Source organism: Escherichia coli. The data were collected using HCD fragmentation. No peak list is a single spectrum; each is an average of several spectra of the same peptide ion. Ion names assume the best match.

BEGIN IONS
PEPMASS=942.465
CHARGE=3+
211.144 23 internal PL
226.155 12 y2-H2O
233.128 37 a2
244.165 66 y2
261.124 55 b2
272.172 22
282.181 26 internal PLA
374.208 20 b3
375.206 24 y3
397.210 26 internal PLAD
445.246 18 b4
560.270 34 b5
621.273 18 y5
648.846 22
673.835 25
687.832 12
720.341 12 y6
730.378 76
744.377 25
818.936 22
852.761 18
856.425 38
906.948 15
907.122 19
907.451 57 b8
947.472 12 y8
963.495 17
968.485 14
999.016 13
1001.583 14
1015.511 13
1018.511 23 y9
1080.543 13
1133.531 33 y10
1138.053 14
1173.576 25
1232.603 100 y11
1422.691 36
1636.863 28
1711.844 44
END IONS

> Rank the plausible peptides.
1) YPLADYALTPDM(ox)A(me3)IVDANLVMDMPK (secure, 99%)

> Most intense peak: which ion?
Ion: y11. m/z: 1232.603. Corresponds to the last 11 residues (VDANLVMDMPK), charge 1+.

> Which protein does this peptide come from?
Bifunctional aldehyde-alcohol dehydrogenase AdhE (adhE, P0A9Q7), residues 620 to 644.

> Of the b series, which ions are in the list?
b2, b3, b4, b5 and b8.

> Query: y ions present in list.
y2, y3, y5, y6, y8, y9, y10 and y11.